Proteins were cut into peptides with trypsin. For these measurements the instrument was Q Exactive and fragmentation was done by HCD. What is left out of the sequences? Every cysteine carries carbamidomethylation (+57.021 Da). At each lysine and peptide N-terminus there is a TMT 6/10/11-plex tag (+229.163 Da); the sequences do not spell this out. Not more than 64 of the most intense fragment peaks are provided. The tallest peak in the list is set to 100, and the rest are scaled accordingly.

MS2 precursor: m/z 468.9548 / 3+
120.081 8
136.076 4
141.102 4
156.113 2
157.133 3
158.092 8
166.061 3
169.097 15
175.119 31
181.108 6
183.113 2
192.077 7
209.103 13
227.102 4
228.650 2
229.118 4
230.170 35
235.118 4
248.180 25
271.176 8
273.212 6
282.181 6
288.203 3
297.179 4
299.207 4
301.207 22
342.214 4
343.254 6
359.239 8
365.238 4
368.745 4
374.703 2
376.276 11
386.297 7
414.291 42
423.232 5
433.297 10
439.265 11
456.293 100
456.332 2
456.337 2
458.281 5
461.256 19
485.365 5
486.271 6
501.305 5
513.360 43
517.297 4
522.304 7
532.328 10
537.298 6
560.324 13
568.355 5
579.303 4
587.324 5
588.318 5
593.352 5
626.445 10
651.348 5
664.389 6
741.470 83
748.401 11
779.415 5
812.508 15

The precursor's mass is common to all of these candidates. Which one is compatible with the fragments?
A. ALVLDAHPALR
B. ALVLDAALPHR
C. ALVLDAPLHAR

Answer: A
Series b and y, matched ions: 15 for A, 11 for B and 11 for C.

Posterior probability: 0.99
Explained peaks:
int(PA-CO)	141.102
y1-NH3+	158.092
int(PA)	169.097
y1+	175.119
int(AH-CO)	181.108
int(AH)	209.103
y4++	228.650
int(LD)	229.118
cleaved tag	230.170
int(HP)	235.118
y2-NH3+	271.176
a1+	273.212
int(PAL)	282.181
y2+	288.203
y5++	297.179
b1+	301.207
y3-NH3+	342.214
y3+	359.239
a2+	386.297
b2+	414.291
y4-NH3+	439.265
y4+	456.293
a3+	485.365
b3+	513.360
y5+	593.352
b4+	626.445
y6+	664.389
b5+	741.470
y7+	779.415
b6+	812.508